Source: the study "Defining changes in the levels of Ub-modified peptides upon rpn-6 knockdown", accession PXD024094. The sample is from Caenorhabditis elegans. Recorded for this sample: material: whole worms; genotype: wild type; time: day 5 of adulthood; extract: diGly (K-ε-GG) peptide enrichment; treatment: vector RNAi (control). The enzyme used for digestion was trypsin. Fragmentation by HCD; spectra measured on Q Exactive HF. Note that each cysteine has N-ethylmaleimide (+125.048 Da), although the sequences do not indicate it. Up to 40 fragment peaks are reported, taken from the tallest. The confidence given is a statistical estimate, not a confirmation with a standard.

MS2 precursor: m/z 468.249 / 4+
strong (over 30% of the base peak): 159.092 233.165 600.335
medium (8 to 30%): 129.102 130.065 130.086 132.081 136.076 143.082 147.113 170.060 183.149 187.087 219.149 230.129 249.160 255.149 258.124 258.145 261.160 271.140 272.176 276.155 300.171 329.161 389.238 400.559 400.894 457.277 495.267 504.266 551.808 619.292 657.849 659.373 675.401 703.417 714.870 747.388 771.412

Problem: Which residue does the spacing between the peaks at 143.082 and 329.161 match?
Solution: A gap of 186.079 fits tryptophan (W), residue mass 186.079.

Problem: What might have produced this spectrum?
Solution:
1) AAWLNDPLK[+114.0429]KDDIEK (95%)

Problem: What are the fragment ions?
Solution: y1-H2O = 129.102, y1-NH3 = 130.086, b2 = 143.082, y1 = 147.113, immonium W = 159.092, internal-AW-CO = 230.129, internal-AW = 258.124, y2-H2O = 258.145, internal-WL-CO = 272.176, y2 = 276.155, internal-WL = 300.171, b3 = 329.161, y3 = 389.238, y9³⁺ = 400.559, y9³⁺ 13C = 400.894, y7²⁺ = 495.267, y4 = 504.266, y8²⁺ = 551.808, y9²⁺ = 600.335, y5 = 619.292, y10²⁺ = 657.849, y11²⁺ = 714.870, y6 = 747.388, y12²⁺ = 771.412

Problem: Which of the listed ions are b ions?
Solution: b2 and b3.

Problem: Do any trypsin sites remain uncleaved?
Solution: Yes, 1; the enzyme did not cut after K10.

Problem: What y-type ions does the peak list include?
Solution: y1, y2, y3, y4, y5, y6, y7, y8, y9, y10, y11 and y12.